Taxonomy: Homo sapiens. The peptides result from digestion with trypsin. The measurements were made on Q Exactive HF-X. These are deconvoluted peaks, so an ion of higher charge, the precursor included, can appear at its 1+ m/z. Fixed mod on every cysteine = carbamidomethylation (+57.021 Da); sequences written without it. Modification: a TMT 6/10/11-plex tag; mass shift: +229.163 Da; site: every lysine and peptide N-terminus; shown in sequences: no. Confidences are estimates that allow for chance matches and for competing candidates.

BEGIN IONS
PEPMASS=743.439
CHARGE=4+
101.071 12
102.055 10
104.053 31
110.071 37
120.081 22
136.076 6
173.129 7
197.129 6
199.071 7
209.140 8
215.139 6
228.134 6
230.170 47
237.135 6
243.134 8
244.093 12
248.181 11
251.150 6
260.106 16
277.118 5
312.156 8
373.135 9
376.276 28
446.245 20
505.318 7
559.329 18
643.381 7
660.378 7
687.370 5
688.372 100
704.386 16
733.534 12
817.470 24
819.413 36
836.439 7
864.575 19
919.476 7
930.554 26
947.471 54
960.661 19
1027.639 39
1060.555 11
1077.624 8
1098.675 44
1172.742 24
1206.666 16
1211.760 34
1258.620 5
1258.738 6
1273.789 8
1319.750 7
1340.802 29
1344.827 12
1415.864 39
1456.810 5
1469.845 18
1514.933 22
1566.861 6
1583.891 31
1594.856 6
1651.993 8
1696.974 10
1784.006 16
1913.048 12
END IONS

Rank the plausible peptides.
{"MLTELLFELHVAATPDKLNK": 0.99}

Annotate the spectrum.
102.055 -> imm E | 104.053 -> imm M | 110.071 -> imm H | 120.081 -> imm F | 230.170 -> whole tag | 376.276 -> y1 | 704.386 -> b4 | 817.470 -> b5 | 930.554 -> b6 | 960.661 -> y4 | 1077.624 -> b7 | 1172.742 -> y6 | 1206.666 -> b8 | 1273.789 -> y7 | 1319.750 -> b9 | 1344.827 -> y8 | 1415.864 -> y9 | 1456.810 -> b10 | 1514.933 -> y10 | 1651.993 -> y11

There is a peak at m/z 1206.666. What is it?
The peak at m/z 1206.666 is b8: the first 8 residues (MLTELLFE), charge 1+.

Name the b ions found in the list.
b4, b5, b6, b7, b8, b9 and b10.

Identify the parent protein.
Protein NOXP20 (FAM114A1, Q8IWE2), residues 368 to 387.